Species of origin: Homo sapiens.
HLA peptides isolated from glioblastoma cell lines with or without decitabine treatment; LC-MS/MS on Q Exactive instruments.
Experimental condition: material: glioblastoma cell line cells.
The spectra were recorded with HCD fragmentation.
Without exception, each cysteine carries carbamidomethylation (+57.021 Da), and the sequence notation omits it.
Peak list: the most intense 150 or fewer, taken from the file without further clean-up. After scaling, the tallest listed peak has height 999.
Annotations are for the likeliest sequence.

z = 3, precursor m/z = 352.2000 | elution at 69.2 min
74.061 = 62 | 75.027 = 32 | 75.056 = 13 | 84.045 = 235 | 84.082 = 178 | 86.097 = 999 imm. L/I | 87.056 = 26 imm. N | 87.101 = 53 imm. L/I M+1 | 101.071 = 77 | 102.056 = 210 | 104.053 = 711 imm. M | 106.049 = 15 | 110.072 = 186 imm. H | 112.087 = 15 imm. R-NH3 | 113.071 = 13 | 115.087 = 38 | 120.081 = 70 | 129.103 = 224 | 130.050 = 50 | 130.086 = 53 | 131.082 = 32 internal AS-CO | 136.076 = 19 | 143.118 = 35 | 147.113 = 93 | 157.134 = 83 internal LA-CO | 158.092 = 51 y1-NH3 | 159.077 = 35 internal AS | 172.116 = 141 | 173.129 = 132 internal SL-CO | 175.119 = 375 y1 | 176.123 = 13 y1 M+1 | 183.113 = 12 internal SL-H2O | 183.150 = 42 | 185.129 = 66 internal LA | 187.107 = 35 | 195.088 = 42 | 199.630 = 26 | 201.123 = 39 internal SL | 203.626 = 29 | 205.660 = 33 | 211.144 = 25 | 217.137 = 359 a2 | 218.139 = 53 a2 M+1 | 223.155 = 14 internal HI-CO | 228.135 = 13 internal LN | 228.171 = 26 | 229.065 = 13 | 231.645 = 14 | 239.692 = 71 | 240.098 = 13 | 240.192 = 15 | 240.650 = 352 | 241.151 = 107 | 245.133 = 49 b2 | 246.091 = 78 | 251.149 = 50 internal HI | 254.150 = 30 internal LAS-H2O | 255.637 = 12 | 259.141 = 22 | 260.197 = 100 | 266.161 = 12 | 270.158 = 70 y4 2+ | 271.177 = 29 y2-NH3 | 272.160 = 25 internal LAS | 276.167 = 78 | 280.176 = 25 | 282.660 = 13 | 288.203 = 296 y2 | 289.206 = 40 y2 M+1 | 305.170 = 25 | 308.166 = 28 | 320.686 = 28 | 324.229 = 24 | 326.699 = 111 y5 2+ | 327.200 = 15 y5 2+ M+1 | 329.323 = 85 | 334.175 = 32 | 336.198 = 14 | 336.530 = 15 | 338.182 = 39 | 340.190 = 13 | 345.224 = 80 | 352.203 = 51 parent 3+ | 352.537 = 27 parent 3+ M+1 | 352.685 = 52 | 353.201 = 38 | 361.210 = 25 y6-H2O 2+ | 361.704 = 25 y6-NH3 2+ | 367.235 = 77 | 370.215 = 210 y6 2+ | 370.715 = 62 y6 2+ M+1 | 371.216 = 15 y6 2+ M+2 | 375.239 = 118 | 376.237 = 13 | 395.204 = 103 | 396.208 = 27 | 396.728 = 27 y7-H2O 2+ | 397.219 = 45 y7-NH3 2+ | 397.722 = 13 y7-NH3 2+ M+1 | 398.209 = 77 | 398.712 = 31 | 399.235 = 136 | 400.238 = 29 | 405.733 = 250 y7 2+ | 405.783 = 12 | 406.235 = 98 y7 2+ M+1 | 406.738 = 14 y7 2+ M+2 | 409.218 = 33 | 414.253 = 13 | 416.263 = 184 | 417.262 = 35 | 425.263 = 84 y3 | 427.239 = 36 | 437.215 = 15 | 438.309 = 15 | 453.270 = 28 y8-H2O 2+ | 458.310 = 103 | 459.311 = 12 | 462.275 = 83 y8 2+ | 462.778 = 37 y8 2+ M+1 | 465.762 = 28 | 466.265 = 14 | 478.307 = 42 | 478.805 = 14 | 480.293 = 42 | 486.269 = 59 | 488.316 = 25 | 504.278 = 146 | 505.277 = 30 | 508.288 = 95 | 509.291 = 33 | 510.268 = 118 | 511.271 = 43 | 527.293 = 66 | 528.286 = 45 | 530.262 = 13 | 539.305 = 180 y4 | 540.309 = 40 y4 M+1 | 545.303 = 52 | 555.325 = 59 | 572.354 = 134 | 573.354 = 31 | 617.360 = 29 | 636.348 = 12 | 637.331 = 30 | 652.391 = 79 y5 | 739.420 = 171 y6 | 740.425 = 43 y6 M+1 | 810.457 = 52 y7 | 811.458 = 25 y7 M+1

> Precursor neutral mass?
In daltons, 1053.578, from (m/z − 1.00728) × 3.

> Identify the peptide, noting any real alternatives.
1. MLASLNHIR [0.99]

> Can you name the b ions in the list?
b2.

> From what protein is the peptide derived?
DDB1- and CUL4-associated factor 6 (DCAF6, Q58WW2), residues 830 to 838.

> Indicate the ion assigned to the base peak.
It is imm. L/I at m/z 86.097: the immonium ion of leucine or isoleucine.